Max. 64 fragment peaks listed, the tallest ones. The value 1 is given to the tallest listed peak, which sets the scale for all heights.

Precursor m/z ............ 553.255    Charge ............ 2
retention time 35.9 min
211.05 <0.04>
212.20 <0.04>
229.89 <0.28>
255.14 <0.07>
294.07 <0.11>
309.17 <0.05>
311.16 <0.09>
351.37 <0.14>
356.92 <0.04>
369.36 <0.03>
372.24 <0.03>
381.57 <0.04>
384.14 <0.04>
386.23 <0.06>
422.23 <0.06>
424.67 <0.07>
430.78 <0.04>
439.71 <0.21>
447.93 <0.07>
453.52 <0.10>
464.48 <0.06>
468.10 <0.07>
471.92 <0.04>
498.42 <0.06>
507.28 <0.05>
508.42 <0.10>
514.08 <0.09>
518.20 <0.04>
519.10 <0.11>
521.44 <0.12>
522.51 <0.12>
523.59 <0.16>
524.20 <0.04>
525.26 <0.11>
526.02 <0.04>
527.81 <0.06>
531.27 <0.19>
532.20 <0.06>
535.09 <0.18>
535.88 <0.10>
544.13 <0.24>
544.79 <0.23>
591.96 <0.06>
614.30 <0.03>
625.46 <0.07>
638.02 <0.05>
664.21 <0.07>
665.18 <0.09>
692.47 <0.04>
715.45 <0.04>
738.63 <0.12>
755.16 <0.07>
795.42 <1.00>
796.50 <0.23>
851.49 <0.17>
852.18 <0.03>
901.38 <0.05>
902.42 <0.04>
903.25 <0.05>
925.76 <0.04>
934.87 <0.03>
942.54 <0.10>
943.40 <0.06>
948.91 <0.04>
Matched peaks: 351.37 -> y3+ +FGK | 464.48 -> y4+ +L | 795.42 -> y7+ +MAE | 942.54 -> y8+ +M[Oxidation] | 311.16 -> b2+ +YM[Oxidation] | 902.42 -> b7+ | 614.30 -> a5+ | 544.13 -> prec-H2O++ | 796.50 -> y7+ M+1 | 943.40 -> y8+ M+1
Top candidate: YM[Oxidation]MAELFGK
How sure: 98%
Close rivals: none in contention
Explained intensity: 31% | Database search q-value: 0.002 | Stretches of unproven order: M3-E5, G8-K9

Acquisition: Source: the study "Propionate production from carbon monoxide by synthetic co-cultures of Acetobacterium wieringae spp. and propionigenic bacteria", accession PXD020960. The study's record names Acetobacterium wieringae and Anaerotignum neopropionicum DSM 3847. The sample: strain: Acetobacterium wieringae strain JM + Anaerotignum neopropionicum DSM 3847; material: cell pellet; treatment: carbon monoxide with 20 mM acetate; medium: basal medium with 1 mM formate, 0.1 g/L yeast extract, 20 mM acetate, CO/N2/CO2 (50:30:20) headspace; time: day 15; extract: SDS lysate, in-gel trypsin digest; fraction: gel slice 2. Protease: trypsin. Instrument and fragmentation method: LTQ Orbitrap, CID. Low-resolution MS/MS; allow 0.5 m/z on fragment masses.